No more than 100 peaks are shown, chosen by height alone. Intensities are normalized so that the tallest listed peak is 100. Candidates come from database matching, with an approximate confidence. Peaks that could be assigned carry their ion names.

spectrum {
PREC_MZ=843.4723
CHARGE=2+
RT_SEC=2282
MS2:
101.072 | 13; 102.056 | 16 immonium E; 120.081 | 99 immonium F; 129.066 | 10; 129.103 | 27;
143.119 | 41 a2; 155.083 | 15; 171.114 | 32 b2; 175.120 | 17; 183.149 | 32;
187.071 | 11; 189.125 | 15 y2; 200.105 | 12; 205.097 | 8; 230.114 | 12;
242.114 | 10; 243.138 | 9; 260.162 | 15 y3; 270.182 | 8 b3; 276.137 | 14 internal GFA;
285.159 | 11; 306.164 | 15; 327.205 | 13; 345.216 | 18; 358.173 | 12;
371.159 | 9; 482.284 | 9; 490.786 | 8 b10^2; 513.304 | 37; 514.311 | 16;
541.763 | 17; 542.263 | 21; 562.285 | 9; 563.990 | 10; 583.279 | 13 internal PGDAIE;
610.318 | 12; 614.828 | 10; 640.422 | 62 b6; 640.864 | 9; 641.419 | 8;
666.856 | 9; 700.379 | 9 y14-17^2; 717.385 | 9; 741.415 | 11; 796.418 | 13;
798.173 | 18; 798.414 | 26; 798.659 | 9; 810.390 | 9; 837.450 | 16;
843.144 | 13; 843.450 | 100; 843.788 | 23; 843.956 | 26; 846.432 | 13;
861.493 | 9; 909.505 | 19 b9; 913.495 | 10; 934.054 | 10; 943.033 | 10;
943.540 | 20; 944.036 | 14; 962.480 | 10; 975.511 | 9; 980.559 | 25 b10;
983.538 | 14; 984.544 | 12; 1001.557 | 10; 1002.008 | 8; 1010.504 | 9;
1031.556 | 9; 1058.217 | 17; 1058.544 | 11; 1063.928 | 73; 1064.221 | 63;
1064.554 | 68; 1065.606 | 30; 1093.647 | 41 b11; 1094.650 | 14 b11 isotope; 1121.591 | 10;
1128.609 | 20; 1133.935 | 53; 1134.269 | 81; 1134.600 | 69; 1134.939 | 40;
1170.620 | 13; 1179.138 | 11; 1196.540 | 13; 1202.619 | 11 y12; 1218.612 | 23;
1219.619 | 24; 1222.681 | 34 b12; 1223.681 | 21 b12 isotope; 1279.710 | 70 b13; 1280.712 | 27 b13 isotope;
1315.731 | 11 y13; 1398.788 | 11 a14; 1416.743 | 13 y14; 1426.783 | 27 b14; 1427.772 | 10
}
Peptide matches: {"AVVTLRPGDAIEGFAGL": 0.99}
PTMs: none; Formula: C76H124N20O23; Theoretical neutral mass: 1684.9148 Da; Share of listed intensity explained: 31%; Bond coverage: 12 of 16

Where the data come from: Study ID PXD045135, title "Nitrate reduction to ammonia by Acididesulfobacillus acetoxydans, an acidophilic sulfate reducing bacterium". Material from Acididesulfobacillus acetoxydans was analysed. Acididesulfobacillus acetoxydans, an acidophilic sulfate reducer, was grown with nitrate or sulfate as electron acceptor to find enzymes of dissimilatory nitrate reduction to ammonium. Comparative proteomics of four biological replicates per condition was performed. Experimental condition: strain: DSM 29876; material: cells; medium: anoxic basal medium with glycerol and yeast extract; time: mid-exponential phase; treatment: sulfate as electron acceptor (20 mM sulfate). Protein digestion was performed with trypsin. Note that the data were acquired on Orbitrap Exploris 480 with HCD fragmentation.